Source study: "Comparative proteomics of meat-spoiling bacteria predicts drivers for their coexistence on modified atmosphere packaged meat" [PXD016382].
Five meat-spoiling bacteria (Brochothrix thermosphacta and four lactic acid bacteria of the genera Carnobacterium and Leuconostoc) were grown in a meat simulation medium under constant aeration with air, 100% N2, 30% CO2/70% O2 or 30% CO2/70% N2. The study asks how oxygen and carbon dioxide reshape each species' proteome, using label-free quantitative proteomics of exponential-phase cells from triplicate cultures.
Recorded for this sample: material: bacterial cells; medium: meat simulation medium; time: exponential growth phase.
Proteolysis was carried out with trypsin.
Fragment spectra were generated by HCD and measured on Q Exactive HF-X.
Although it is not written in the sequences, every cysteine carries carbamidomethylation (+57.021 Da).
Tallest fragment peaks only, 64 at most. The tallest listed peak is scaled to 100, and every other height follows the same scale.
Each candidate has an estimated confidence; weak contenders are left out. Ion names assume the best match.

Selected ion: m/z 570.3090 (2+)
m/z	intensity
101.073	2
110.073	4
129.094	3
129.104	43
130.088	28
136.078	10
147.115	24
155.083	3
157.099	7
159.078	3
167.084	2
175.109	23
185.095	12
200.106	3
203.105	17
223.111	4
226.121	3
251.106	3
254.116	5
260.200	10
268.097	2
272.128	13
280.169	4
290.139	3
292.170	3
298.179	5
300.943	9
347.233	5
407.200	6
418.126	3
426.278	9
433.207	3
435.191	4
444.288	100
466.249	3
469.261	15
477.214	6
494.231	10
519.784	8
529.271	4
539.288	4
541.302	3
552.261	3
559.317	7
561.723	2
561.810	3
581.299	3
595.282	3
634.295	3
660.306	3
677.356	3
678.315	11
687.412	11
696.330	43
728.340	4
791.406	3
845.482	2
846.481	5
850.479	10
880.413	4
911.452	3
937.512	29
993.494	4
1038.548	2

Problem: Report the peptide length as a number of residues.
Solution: A total of 10 residues.

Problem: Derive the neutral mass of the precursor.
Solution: 1138.603 Da, i.e. (m/z − 1.00728) × 2.

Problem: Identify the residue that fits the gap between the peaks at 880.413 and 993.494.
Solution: That is a gap of 113.081, so it matches leucine or isoleucine (L/I) (residue mass 113.084).

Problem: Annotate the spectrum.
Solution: y(1) at 147.115, y(2) at 260.200, y(3) at 347.233, y(4) at 444.288, y(5) at 559.317, y(6) at 687.412, y(7) at 850.479, y(8) at 937.512, y(8) 2+ at 469.261, y(9) 2+ at 519.784, b(2) at 203.105, b(3) at 290.139, b(5) at 581.299, b(6) at 696.330, b(8) at 880.413, b(9) at 993.494, y(1)-H2O at 129.104, y(1)-NH3 at 130.088, y(4)-H2O at 426.278, y(5)-H2O at 541.302, b(2)-H2O at 185.095, b(3)-H2O at 272.128, b(4)-H2O at 435.191, b(6)-H2O at 678.315, a(2) at 175.109, internal SY-CO at 223.111, internal SY at 251.106, internal PSL-H2O at 280.169, internal YK at 292.170, internal PSL at 298.179, internal YKD at 407.200, internal SYKD at 494.231, Y immonium at 136.078

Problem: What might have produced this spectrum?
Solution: TTSYKDPSLK [99%]

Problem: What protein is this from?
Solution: Putative ribose-phosphate pyrophosphokinase (prs, A0AAW9K5U8, Carnobacterium maltaromaticum), residues 2 to 11.

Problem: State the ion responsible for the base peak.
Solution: Ion y(4) is the peak at m/z 444.288: the last 4 residues (PSLK), charge 1+.

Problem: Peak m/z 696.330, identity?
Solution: The peak at m/z 696.330 is the ion b(6), which here means the first 6 residues (TTSYKD), charge 1+.

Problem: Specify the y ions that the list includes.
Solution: y1, y2, y3, y4, y5, y6, y7, y8 and y9.